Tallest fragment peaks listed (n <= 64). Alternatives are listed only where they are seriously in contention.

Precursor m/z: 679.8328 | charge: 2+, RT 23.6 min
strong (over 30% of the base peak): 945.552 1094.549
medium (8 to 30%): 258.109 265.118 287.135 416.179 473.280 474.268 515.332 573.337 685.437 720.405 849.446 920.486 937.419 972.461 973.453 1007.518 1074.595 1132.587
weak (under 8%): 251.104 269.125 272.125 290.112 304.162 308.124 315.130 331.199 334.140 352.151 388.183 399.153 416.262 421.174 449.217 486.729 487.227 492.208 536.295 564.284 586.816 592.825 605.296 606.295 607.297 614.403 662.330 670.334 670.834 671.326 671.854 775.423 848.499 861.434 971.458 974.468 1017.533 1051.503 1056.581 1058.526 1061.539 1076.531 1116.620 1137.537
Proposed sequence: TYSSAEFVGLER (0.99)
Elemental formula: C60H91N15O21
Theoretical neutral mass: 1357.6514 Da
Error: -0.3 ppm
Bonds covered: 8 of 11
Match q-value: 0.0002
Protein match: DnaJ domain protein (MXAN_6013, Q1CZM5)
Species: Myxococcus xanthus
Precursor neutral mass: 1357.651 Da
Residues whose order the peaks leave open: T1-Y2, G9-L10, E11-R12
Identified fragments: y10 at 1094.549 | y7 at 849.446 | b2 at 265.118 | y9 at 1007.518 | y2-NH3 at 287.135 | y6 at 720.405 | y4 at 474.268 | y8 at 920.486 | y5 at 573.337 | parent-H2O^2 at 670.834 | parent-NH3^2 at 671.326 | b3 at 352.151 | b4-H2O at 421.174 | b3-H2O at 334.140 | y10-H2O at 1076.531 | b5-H2O at 492.208 | y2 at 304.162

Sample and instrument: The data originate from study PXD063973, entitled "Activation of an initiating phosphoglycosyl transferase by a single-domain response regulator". The sample derives from Myxococcus xanthus DK 1622. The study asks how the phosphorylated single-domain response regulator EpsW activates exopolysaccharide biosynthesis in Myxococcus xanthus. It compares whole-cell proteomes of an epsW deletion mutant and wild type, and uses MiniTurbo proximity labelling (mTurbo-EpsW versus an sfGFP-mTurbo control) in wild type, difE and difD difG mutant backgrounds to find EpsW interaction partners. Conditions of this sample: strain: DK1622 background; material: cells. Proteins were cut into peptides with trypsin. Fragmentation: HCD; instrument: Orbitrap Exploris 480.